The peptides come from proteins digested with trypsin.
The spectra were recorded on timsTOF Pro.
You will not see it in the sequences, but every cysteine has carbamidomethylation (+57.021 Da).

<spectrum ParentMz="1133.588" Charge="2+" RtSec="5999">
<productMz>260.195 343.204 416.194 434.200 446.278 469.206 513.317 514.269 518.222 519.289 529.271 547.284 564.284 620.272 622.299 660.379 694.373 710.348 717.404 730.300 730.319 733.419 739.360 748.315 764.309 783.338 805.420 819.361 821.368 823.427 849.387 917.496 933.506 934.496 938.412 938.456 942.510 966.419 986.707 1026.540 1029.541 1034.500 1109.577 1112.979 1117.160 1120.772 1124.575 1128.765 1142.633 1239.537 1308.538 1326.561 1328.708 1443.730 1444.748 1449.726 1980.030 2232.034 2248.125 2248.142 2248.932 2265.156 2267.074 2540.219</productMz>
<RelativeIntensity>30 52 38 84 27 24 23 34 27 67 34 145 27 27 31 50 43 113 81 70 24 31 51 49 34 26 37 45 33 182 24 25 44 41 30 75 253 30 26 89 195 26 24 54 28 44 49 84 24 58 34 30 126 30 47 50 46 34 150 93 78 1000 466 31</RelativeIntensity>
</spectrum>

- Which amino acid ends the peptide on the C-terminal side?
  K = lysine.

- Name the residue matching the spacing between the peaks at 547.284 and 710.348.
  Gap 163.064: tyrosine (Y), residue mass 163.063.

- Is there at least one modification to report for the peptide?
  No, none to report.

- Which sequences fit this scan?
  {"AQSFIYIDPANIEASVTWLK": 0.99}

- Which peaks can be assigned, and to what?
  260.195 (y2), 416.194 (b4-H2O), 434.200 (b4), 446.278 (y3), 519.289 (a5), 529.271 (b5-H2O), 547.284 (b5), 710.348 (b6), 733.419 (y6), 805.420 (b7-H2O), 823.427 (b7), 933.506 (y8), 938.456 (b8), 1124.575 (parent-H2O++), 1328.708 (y12), 1443.730 (y13), 1980.030 (y17)

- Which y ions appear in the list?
  y2, y3, y6, y8, y12, y13 and y17.